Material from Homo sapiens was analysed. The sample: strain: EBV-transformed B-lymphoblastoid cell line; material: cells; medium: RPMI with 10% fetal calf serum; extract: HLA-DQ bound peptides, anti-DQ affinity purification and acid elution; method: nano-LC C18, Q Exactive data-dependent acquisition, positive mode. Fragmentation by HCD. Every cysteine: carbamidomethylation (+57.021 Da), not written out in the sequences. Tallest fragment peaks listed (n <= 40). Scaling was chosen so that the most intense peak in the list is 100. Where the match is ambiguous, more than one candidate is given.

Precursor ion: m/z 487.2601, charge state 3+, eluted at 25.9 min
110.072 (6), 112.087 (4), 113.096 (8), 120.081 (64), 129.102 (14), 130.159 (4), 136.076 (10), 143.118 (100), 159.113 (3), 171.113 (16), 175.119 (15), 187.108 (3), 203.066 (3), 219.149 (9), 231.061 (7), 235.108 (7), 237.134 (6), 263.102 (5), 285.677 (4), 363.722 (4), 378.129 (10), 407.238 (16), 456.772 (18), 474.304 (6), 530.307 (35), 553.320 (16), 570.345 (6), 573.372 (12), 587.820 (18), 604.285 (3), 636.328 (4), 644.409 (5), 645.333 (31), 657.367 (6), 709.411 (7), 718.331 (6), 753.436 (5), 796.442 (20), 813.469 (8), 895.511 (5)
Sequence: GIDDFVSGVPRAAR
Conf.: 0.99
Mods: none; Elemental formula: C63H102N20O20; Precursor mass error: +0.4 ppm; Matched intensity: 81%; Protein: Integrin alpha-V (ITGAV, P06756); Position in protein: 265-278; Species: Homo sapiens; Order not shown by the fragments: G1-I2, G8-V9, P10-A13
Labelled peaks:
- 175.119: y1 +R
- 570.345: y5
- 285.677: y5(2+)
- 363.722: y7(2+) +GV
- 813.469: y8 +S
- 407.238: y8(2+)
- 456.772: y9(2+) +V
- 530.307: y10(2+) +F
- 587.820: y11(2+) +D
- 645.333: y12(2+) +D
- 171.113: b2 +GI
- 553.320: y5-NH3
- 709.411: y7-NH3
- 796.442: y8-NH3
- 895.511: y9-NH3
- 636.328: y12-H2O(2+)
- 143.118: a2
- 159.113: VS-CO internal
- 187.108: VS internal
- 203.066: DD-CO internal
- 231.061: DD internal
- 235.108: DF-CO internal
- 263.102: DF internal
- 378.129: DDF internal
- 112.087: R-NH3 immonium
- 120.081: F immonium